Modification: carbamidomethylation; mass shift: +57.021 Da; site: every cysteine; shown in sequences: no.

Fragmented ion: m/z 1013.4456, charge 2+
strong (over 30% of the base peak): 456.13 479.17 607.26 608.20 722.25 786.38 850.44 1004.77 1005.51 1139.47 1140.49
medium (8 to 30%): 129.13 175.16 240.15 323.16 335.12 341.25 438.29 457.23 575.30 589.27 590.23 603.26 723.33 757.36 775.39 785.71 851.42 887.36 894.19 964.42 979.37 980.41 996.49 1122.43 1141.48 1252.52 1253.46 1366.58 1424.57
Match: (pyro)-QKTDFGNICEKDQGSCR (firm, 99%)
PTMs: cyclisation to pyroglutamate on the N-terminus | Formula: C81H128N26O31S2 | Precursor error: +4.3 ppm | Explained intensity: 79% | Bonds covered: 14 of 16 | Neutral mass: 2024.877 Da | Residues the ladder does not order: Q1-K2, G14-S15
Peak assignments: 175.16 y1 | 240.15 b2 | 323.16 b3-18 | 335.12 y2 | 341.25 b3 | 438.29 b4-18 | 456.13 b4 | 457.23 b4 13C | 479.17 y4 | 575.30 a5 | 589.27 y5-18 | 590.23 y5-17 | 603.26 b5 | 607.26 y5 | 608.20 y5 13C | 722.25 y6 | 723.33 y6 13C | 757.36 b7-17 | 785.71 y13^2+ | 850.44 y7 | 851.42 y7 13C | 887.36 b8 | 894.19 y15^2+ | 979.37 y8 | 1004.77 prec-18^2+ | 1122.43 y9-17 | 1139.47 y9 | 1140.49 y9 13C | 1252.52 y10 | 1366.58 y11

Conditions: The material is from Sus scrofa domesticus. Sample details: strain: Duroc; material: seminal plasma extracellular vesicles; method: nano-LC C18, Orbitrap Fusion Lumos, positive mode, data-dependent acquisition. Protein digestion was performed with trypsin. Fragment ions were generated by HCD. The fragment scans are low resolution (about ±0.5 m/z).